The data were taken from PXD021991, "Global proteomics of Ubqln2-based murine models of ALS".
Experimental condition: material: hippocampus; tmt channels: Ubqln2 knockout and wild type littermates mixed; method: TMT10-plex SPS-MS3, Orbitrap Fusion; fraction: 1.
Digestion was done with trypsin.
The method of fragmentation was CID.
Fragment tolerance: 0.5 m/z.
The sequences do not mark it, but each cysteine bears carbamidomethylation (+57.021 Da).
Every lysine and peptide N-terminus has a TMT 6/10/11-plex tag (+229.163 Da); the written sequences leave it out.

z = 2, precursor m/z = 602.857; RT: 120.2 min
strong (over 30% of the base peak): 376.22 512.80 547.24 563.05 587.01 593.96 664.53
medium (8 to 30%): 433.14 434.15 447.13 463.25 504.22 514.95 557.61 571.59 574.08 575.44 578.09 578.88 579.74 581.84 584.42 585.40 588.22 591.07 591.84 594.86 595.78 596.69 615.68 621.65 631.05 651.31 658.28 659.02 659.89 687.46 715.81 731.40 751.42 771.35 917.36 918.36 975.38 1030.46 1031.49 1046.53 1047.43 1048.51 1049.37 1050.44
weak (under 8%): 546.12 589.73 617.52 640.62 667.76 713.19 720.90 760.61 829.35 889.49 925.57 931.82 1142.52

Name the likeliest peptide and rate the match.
{"GFLPSWLR": "99%"}

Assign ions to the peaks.
y5 658.28
y6 771.35
b2 434.15
b3 547.24
b5 731.40
b6 917.36
b7 1030.46
b5-H2O 713.19
a6 889.49
prec-H2O++ 593.96
b7 M+1 1031.49